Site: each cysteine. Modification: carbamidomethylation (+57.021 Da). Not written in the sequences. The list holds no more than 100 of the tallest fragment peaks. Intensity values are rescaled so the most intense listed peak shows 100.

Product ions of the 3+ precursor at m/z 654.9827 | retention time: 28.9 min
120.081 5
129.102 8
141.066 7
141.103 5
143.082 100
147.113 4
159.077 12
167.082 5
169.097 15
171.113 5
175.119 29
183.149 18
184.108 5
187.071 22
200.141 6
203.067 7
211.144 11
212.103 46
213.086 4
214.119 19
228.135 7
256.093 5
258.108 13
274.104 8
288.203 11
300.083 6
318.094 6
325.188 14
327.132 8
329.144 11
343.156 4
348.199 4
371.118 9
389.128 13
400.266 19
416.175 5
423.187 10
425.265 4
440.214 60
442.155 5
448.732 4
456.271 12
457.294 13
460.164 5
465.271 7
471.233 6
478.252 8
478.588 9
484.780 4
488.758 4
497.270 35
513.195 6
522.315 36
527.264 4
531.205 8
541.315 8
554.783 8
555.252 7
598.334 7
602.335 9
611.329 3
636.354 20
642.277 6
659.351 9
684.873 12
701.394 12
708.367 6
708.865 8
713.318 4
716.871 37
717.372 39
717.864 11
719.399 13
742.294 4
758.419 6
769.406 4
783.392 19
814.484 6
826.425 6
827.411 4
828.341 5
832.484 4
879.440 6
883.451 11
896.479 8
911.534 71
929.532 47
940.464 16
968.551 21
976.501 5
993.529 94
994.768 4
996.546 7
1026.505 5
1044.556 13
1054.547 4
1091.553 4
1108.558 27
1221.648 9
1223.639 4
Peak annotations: b2 143.082, y8 993.529, int(DPNL) 440.214, y8-CH4SO 929.532, y12++ isotope 717.372, y12++ 716.871, y4 522.315, y8++ 497.270, y1 175.119, y9 1108.558, y5 636.354, y6 783.392, b3 214.119, int(PNL) 325.188, y9-CH4SO 1044.556, y6-CH4SO 719.399, int(ADSD) 389.128, int(AAD) 258.108, y12-CH4SO++ 684.873, b4 329.144, y2 288.203, y10 1221.648, y9++ 554.783, int(DPN) 327.132, b6 531.205, int(ADS) 274.104, y12-NH3++ isotope 708.865, y7 896.479, y8-CH4SO++ 465.271, int(DSD-H2O) 300.083, int(DSD) 318.094, y12-NH3++ 708.367, b6-H2O 513.195, y8-NH3 976.501, b5 416.175, int(ADS-H2O) 256.093, b8 742.294, y3 425.265, y7-CH4SO 832.484, y8-NH3++ 488.758, y10++ 611.329
Leading candidate: AAADSDPNLDPLM[Oxidation]NPHIR, probability 99%
Mods: oxidation on M13
Calculated monoisotopic mass: 1961.9265 Da
Bond coverage: 15 of 17
Protein: Zinc finger protein-like 1 (ZFPL1, O95159)
Observed mass: 1961.926 Da

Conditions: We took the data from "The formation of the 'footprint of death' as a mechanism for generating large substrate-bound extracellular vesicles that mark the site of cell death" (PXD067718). The sample was taken from Homo sapiens. Experimental condition: strain: A431; treatment: BH3-mimetic cocktail (ABT-737 plus S63845); dose: 2.5 µM ABT-737, 0.5 µM S63845. Digestion enzyme: trypsin. How were the spectra acquired? On Orbitrap Eclipse, using HCD.